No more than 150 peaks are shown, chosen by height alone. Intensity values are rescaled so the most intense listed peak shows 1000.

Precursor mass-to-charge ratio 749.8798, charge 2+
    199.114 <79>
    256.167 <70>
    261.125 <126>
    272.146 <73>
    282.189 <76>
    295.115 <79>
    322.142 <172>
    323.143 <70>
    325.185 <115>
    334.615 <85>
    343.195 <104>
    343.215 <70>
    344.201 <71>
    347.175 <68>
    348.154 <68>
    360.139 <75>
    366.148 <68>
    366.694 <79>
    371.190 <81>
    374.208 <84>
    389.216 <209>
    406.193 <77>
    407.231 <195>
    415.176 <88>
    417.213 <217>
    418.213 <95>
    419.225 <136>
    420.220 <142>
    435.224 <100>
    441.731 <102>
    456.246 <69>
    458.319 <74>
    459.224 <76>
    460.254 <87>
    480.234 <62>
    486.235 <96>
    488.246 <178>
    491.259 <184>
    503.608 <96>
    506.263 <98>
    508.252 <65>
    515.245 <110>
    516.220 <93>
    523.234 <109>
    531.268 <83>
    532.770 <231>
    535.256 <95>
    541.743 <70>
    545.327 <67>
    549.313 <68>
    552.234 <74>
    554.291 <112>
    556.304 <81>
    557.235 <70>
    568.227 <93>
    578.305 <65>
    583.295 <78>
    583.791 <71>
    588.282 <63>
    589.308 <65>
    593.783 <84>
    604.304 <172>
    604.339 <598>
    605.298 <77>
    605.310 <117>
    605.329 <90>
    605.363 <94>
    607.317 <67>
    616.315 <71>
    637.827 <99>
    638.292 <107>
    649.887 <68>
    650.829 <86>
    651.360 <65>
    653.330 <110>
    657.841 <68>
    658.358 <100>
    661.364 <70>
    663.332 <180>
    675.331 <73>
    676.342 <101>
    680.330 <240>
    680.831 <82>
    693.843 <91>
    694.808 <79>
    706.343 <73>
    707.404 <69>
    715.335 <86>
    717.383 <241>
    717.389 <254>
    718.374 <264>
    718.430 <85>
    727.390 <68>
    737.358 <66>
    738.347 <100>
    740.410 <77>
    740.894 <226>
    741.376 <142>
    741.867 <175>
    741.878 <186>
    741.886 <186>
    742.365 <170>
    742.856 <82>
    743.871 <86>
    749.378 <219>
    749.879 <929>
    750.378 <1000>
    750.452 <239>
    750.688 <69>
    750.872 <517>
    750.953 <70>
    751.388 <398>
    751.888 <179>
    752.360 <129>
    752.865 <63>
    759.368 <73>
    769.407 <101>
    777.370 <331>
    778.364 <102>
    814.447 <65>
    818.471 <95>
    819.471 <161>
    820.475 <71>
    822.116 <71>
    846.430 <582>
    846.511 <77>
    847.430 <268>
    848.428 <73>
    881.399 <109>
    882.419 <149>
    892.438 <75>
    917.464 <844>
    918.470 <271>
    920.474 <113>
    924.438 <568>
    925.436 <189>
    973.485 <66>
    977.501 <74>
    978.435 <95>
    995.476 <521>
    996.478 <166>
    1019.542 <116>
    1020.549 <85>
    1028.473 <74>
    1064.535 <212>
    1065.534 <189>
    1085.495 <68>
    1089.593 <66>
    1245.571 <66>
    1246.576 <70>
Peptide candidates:
1) YASLFAELNVDTR [firm, 99%]
Mods: none | Monoisotopic mass: 1497.7464 Da | Matched intensity: 29% | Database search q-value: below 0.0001 | Order not shown by the fragments: Y1-S3, N9-R13
Ions assigned: 604.304 y5; 717.389 y6; 846.430 y7; 917.464 y8; 1064.535 y9; 532.770 y9 2+; 589.308 y10 2+; 322.142 b3; 435.224 b4; 653.330 b6; 417.213 b4-H2O; 407.231 a4; 749.879 parent 2+; 348.154 internal-FAE; 456.246 internal-ELNV; 323.143 b3 iso1; 418.213 b4-H2O iso1; 605.310 y5 iso1; 750.378 parent 2+ iso1; 847.430 y7 iso1; 848.428 y7 iso2; 918.470 y8 iso1; 1065.534 y9 iso1

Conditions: Taxonomy: Flavobacterium sp. F52. Cultures harvested at mid-late growth, lysed by boiling in LDS buffer, single SDS-PAGE gel band excised, reduced/alkylated, trypsin digested; nanoLC-ESI-MS/MS on Orbitrap Fusion, 60 min gradient, 25 cm column; MaxQuant LFQ. Sample conditions: strain: DSM2064 (UW101); material: whole cells; medium: minimal A medium with xyloglucan. Digestion protease: trypsin. Acquired on Orbitrap Fusion.